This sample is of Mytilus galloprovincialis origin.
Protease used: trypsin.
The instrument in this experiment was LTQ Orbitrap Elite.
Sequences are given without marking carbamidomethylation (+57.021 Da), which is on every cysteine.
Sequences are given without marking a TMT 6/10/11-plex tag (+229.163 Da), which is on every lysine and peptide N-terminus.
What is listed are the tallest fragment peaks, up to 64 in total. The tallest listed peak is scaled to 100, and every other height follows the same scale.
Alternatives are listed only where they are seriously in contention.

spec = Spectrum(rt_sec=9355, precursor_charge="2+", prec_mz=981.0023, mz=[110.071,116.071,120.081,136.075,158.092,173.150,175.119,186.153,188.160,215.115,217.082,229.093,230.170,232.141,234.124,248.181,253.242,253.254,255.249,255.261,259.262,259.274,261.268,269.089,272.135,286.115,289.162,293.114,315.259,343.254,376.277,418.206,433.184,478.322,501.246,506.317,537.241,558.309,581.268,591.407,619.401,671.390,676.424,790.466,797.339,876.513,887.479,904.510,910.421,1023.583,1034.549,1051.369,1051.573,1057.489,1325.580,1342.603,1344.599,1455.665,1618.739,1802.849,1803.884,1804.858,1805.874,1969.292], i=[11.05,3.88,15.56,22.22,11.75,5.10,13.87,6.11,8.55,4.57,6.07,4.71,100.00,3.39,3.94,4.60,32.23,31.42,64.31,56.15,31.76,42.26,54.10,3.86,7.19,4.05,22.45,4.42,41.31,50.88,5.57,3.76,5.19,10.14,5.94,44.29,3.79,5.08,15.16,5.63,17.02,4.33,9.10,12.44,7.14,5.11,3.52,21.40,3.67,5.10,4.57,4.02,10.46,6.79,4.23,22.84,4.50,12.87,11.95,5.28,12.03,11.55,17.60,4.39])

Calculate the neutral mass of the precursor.
It comes to 1959.990 Da, via (m/z − 1.00728) × 2.

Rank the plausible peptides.
1. LYIGNNFLSEYEGGR (99%)

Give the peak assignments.
230.170 (intact tag), 343.254 (b1), 506.317 (b2), 315.259 (a1), 1342.603 (y12), 289.162 (y3), 136.075 (imm Y), 904.510 (b6), 619.401 (b3), 120.081 (imm F), 581.268 (y5), 175.119 (y1), 790.466 (b5), 1618.739 (y14), 158.092 (y1-NH3), 1051.573 (b7), 478.322 (a2), 676.424 (b4), 272.135 (y3-NH3), 797.339 (y7), 1057.489 (y9), 217.082 (int(SE)), 591.407 (a3), 433.184 (int(GNNF)), 876.513 (a6), 1023.583 (a7), 229.093 (int(NN)), 215.115 (y2-NH3), 1034.549 (b7-NH3), 293.114 (int(EY)), 1325.580 (y12-NH3), 286.115 (int(GNN)), 418.206 (y4), 910.421 (y8), 887.479 (b6-NH3), 232.141 (y2)

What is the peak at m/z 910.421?
You are looking at y8 at m/z 910.421, which corresponds to the last 8 residues (LSEYEGGR), charge 1+.

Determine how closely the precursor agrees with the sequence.
The error is +0.4 ppm, given a calculated m/z of 981.0019.

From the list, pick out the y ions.
y1, y2, y3, y4, y5, y7, y8, y9, y12 and y14.